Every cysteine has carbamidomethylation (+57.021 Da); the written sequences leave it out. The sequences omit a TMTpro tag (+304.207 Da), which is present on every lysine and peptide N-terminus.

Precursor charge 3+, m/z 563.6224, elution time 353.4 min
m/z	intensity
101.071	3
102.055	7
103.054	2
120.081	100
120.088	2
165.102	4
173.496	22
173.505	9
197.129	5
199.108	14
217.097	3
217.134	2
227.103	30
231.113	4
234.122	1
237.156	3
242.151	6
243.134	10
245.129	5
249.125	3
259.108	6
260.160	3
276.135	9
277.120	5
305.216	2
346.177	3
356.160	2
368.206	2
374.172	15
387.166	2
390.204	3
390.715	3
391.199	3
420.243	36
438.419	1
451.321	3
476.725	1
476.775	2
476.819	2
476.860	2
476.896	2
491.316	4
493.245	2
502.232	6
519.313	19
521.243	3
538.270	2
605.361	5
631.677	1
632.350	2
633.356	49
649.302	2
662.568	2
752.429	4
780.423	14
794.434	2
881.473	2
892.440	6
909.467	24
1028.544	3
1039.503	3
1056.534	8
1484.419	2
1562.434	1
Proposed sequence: DVNFEFPEFQL
Assignment confidence: firm
Modifications: only the fixed ones
Elemental formula: C74[13C]7H114N14[15N]2O23
Monoisotopic mass: 1687.8418 Da
Intensity explained: 81%
Backbone bonds with an ion: 7 of 10
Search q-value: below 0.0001
Source protein: Small ribosomal subunit protein eS7 (Rps7, P62082)
Organism: Mus musculus
Measured neutral mass: 1687.845 Da
Stretches of unproven order: P7-F9, Q10-L11
Fragment matches: 101.071 -> imm. Q, 102.055 -> imm. E, 120.081 -> imm. F, 199.108 -> PE-CO internal, 217.134 -> FP-CO internal, 227.103 -> PE internal, 242.151 -> y2-H2O, 243.134 -> y2-NH3, 245.129 -> FP internal, 249.125 -> FE-CO internal, 259.108 -> FE-H2O internal, 260.160 -> y2, 276.135 -> FQ internal, 277.120 -> FE internal, 305.216 -> cleaved tag, 356.160 -> EFP-H2O internal, 374.172 -> EFP internal, 390.204 -> y3-NH3, 420.243 -> b1, 491.316 -> a2, 502.232 -> PEFQ internal, 519.313 -> b2, 521.243 -> FEFP internal, 605.361 -> a3, 633.356 -> b3, 752.429 -> a4, 780.423 -> b4, 881.473 -> a5, 892.440 -> b5-NH3, 909.467 -> b5, 1028.544 -> a6, 1039.503 -> b6-NH3, 1056.534 -> b6

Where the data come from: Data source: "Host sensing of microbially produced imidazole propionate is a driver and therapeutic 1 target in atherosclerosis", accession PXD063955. Taxonomy: Mus musculus. The peptides result from digestion with trypsin. Which instrument and fragmentation? Orbitrap Fusion and HCD.